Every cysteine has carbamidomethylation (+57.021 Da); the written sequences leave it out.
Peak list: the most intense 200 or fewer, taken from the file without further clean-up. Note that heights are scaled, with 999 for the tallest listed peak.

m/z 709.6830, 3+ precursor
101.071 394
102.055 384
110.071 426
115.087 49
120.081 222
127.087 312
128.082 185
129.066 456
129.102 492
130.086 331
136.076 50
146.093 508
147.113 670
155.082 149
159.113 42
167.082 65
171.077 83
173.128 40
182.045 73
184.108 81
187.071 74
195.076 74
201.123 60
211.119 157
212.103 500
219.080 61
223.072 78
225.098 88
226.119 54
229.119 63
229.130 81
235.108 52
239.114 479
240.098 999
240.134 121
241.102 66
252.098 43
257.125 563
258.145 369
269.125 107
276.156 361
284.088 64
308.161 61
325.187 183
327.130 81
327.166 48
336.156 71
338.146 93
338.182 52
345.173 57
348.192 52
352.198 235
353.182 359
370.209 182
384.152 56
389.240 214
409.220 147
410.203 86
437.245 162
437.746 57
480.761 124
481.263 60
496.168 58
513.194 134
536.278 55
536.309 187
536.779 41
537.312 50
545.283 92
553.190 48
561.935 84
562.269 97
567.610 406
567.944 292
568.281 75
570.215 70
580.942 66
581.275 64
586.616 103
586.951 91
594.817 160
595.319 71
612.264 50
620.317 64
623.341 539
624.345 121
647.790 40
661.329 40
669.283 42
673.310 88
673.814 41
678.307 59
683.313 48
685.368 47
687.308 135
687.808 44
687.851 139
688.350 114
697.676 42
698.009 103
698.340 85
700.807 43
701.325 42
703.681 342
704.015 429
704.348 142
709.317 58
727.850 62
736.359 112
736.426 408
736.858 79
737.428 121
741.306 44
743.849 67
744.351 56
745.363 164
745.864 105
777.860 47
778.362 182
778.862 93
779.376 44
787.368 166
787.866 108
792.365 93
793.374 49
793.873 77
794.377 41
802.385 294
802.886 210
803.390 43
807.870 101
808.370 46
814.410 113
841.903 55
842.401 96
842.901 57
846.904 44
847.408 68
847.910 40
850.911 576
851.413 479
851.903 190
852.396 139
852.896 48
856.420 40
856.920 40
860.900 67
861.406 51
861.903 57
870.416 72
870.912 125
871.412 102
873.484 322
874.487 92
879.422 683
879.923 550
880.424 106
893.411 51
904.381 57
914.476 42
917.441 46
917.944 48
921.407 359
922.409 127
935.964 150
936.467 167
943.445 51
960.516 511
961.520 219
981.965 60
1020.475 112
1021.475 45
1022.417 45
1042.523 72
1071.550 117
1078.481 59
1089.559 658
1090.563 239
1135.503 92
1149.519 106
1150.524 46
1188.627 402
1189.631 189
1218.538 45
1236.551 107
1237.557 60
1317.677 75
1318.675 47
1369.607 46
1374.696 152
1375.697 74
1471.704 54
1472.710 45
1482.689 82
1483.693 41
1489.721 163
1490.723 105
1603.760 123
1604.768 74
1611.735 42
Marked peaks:
101.07 → a1
102.06 → immonium E
110.07 → immonium H
120.08 → immonium F
127.09 → int(GP-CO)
129.10 → y1-H2O
130.09 → y1-NH3
147.11 → y1
155.08 → int(GP)
173.13 → int(LS-CO)
184.11 → int(PN-CO)
187.07 → int(GE)
201.12 → int(LS)
212.10 → int(PN)
225.10 → int(SH)
229.12 → int(EV)
229.13 → a2
235.11 → int(SF)
239.11 → b2-H2O
240.10 → b2-NH3
241.10 → b2-NH3 M+1
257.13 → b2
258.15 → y2-H2O
269.13 → int(GPN)
276.16 → y2
327.13 → int(PNS(fo))
338.18 → int(SHL)
348.19 → int(LSF)
352.20 → b3-H2O
353.18 → b3-NH3
370.21 → b3
384.15 → int(GPNS(fo))
389.24 → y3
409.22 → b4-H2O
410.20 → b4-NH3
437.25 → y7++
437.75 → y7++ M+1
480.76 → y8++
481.26 → y8++ M+1
513.19 → int(PNS(fo)GE)
536.28 → y9-H2O++
536.31 → y4
536.78 → y9-H2O++ M+1
537.31 → y4 M+1
545.28 → y9++
586.62 → y16+++
586.95 → y16+++ M+1
594.82 → y10++
595.32 → y10++ M+1
612.26 → int(PNS(fo)GEV)
620.32 → b6-H2O
623.34 → y5
624.35 → y5 M+1
687.31 → b13-H2O++
687.81 → b13-H2O++ M+1
687.85 → y12++
688.35 → y12++ M+1
703.68 → prec-H2O+++
704.02 → prec-H2O+++ M+1
704.35 → prec-H2O+++ M+2
736.36 → y13-H2O++
736.43 → y6
736.86 → y13-H2O++ M+1
737.43 → y6 M+1
743.85 → b14-H2O++
744.35 → b14-H2O++ M+1
745.36 → y13++
745.86 → y13++ M+1
787.37 → b15-H2O++
787.87 → b15-H2O++ M+1
792.37 → b8-H2O
793.37 → b8-H2O M+1
793.87 → y14-NH3++
794.38 → y14-NH3++ M+1
802.39 → y14++
802.89 → y14++ M+1
803.39 → y14++ M+2
841.90 → y15-H2O++
842.40 → y15-NH3++
842.90 → y15-NH3++ M+1
850.91 → y15++
851.41 → y15++ M+1
860.90 → b16-H2O++
861.41 → b16-H2O++ M+1
861.90 → b16-H2O++ M+2
870.42 → y16-H2O++
870.91 → y16-NH3++
871.41 → y16-NH3++ M+1
873.48 → y7
874.49 → y7 M+1
879.42 → y16++
879.92 → y16++ M+1
880.42 → y16++ M+2
917.44 → b17-H2O++
917.94 → b17-H2O++ M+1
921.41 → b9-H2O
922.41 → b9-H2O M+1
935.96 → y17++
936.47 → y17++ M+1
960.52 → y8
961.52 → y8 M+1
981.97 → b18-H2O++
1020.48 → b10-H2O
1021.48 → b10-H2O M+1
1071.55 → y9-H2O
1089.56 → y9
1090.56 → y9 M+1
1149.52 → b11-H2O
1150.52 → b11-H2O M+1
1188.63 → y10
1189.63 → y10 M+1
1236.55 → b12-H2O
1237.56 → b12-H2O M+1
1317.68 → y11
1318.68 → y11 M+1
1374.70 → y12
1375.70 → y12 M+1
1471.70 → y13-H2O
1472.71 → y13-H2O M+1
1489.72 → y13
1490.72 → y13 M+1
1603.76 → y14
1604.77 → y14 M+1
Call: QQLGPNS(fo)GEVESHLSFLEK
Match confidence: probable, 90%
Modifications: formylation on S7
Theoretical neutral mass: 2126.0280 Da
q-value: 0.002
Protein match: Apolipoprotein A-IV (Apoa4, P06728)
Position in protein: 327-345

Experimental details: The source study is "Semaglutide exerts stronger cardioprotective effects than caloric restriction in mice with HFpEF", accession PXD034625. The sample comes from Mus musculus. Conditions of this sample: material: blood plasma. Peptides were generated by digestion with trypsin. How were the ions fragmented? By HCD.